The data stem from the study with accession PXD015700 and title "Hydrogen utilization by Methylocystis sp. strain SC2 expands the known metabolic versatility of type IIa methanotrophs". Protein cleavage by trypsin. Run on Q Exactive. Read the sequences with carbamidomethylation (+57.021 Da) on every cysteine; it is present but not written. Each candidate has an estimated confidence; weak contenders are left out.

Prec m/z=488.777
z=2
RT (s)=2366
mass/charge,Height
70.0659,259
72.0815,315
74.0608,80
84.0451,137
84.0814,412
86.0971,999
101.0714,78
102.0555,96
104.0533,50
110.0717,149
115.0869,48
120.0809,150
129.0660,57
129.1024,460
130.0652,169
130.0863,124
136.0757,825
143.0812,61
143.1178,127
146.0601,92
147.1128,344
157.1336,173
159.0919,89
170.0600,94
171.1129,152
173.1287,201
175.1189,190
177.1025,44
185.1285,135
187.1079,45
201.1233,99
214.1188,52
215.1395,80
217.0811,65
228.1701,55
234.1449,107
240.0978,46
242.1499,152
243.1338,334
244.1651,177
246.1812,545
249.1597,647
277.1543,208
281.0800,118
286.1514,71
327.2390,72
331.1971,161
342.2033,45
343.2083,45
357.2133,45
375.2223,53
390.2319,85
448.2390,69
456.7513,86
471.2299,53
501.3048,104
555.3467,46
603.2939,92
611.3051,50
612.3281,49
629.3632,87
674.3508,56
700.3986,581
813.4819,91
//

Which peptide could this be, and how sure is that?
#1 YLAQGLSPK (prob. 0.99)

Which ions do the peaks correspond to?
m/z 147.1128: y1
m/z 244.1651: y2
m/z 331.1971: y3
m/z 501.3048: y5
m/z 629.3632: y6
m/z 700.3986: y7
m/z 813.4819: y8
m/z 277.1543: b2
m/z 129.1024: y1-18
m/z 130.0863: y1-17
m/z 242.1499: y5-18^2+
m/z 249.1597: a2
m/z 143.1178: int(GL-28)
m/z 157.1336: int(LA-28)
m/z 171.1129: int(GL)
m/z 173.1287: int(LS-28)
m/z 185.1285: int(LA)
m/z 201.1233: int(LS)
m/z 70.0659: immonium P
m/z 84.0451: immonium Q-17
m/z 84.0814: immonium K-17
m/z 86.0971: immonium L/I
m/z 101.0714: immonium Q
m/z 136.0757: immonium Y

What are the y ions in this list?
y1, y2, y3, y5, y6, y7 and y8.

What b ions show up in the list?
b2.